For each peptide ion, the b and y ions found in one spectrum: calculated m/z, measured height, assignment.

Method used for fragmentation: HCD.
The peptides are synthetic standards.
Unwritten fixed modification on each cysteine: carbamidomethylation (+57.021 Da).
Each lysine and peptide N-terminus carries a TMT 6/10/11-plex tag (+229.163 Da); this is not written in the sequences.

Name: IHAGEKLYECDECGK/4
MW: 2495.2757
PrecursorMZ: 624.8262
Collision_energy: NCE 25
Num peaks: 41
240.660 3 b_2++
276.179 3 b_3++
297.168 34 y_3++
304.690 2 b_4++
343.254 2 b_1
361.689 5 y_4++
365.562 8 b_6+++
369.211 3 b_5++
376.276 12 y_1
403.257 21 b_7+++
419.202 3 y_5++
433.297 89 y_2
457.611 13 b_8+++
480.313 6 b_2
499.218 7 y_6++
500.626 28 b_9+++
547.840 10 b_6++
553.969 16 b_10+++
563.739 2 y_7++
592.311 69 b_11+++
593.328 83 y_3
604.382 17 b_7++
635.326 100 b_12+++
645.271 1 y_8++
672.997 2 y_13+++
685.913 21 b_8++
688.669 37 b_13+++
707.676 3 b_14+++
722.370 18 y_4
737.414 1 b_5
750.435 31 b_9++
830.450 11 b_10++
837.397 11 y_5
880.442 2 y_10++
887.964 20 b_11++
944.963 1 y_11++
952.485 37 b_12++
973.474 1 y_12++
997.428 8 y_6
1126.471 6 y_7
1289.534 2 y_8

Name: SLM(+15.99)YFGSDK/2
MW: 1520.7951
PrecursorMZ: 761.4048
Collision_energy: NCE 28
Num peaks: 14
317.202 24 b_1
376.276 100 y_1
430.286 28 b_2
491.303 10 y_2
577.322 13 b_3
578.335 12 y_3
635.356 28 y_4
740.385 13 b_4
782.425 25 y_5
887.453 8 b_5
945.488 17 y_6
1092.523 6 y_7
1146.534 19 b_8
1205.607 4 y_8

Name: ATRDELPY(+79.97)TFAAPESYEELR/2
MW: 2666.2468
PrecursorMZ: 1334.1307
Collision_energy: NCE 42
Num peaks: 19
175.119 100 y_1
288.203 94 y_2
301.207 39 b_1
402.255 13 b_2
417.246 40 y_3
546.288 12 y_4
558.356 39 b_3
673.383 71 b_4
709.352 16 y_5
752.358 13 b_10++
787.876 14 b_11++
796.384 56 y_6
802.426 88 b_5
823.395 7 b_12++
915.510 34 b_6
1022.479 51 y_8
1093.516 21 y_9
1164.553 16 y_10
1311.622 10 y_11